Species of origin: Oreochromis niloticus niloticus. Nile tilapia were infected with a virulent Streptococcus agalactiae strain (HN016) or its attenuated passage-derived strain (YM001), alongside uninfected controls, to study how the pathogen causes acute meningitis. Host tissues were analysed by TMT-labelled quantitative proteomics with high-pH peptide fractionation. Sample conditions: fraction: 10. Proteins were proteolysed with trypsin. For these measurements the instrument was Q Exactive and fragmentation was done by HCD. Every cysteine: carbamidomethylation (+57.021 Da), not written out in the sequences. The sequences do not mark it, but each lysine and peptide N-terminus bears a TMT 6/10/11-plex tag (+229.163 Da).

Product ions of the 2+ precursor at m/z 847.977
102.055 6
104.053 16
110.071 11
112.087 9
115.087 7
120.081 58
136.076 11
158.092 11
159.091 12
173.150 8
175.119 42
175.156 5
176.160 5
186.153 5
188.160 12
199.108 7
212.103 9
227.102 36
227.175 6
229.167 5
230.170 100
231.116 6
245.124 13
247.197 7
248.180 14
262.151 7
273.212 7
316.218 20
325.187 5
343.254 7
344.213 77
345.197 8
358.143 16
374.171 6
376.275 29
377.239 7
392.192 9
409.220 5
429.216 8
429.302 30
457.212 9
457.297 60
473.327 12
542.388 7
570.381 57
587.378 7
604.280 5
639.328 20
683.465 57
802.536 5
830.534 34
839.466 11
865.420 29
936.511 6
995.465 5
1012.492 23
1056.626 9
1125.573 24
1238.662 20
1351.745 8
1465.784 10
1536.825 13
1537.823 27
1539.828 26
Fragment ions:
- y1 +R, 175.119
- y2 +S, 262.151
- y3 +F, 409.220
- y5 +MV, 639.328
- y7 +PE, 865.420
- y8 +F, 1012.492
- y9 +L, 1125.573
- y10 +L, 1238.662
- y11 +L, 1351.745
- b1 +N, 344.213
- b2 +L, 457.297
- b3 +L, 570.381
- b4 +L, 683.465
- b5 +F, 830.534
- b7 +PE, 1056.626
- y1-NH3, 158.092
- y2-NH3, 245.124
- y3-NH3, 392.192
- y8-NH3, 995.465
- a1, 316.218
- a2, 429.302
- a3, 542.388
- a5, 802.536
- prec-NH3^2+, 839.466
- PE-CO internal, 199.108
- PE internal, 227.102
- LL internal, 227.175
- MV internal, 231.116
- PEM internal, 358.143
- FPE internal, 374.171
- PEMV internal, 457.212
- PEMVF internal, 604.280
- immonium E, 102.055
- immonium M, 104.053
- immonium R-NH3, 112.087
- immonium F, 120.081
- intact tag, 230.170
Candidates:
1. NLLLFPEMVFSR - 0.99
PTMs: only the fixed ones
Molecular formula: C77[13C]4H128N17[15N]O19S
Cleavages seen: 9 of 11
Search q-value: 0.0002
Protein: Derlin (DERL1, I3JJZ6)
Organism: Oreochromis niloticus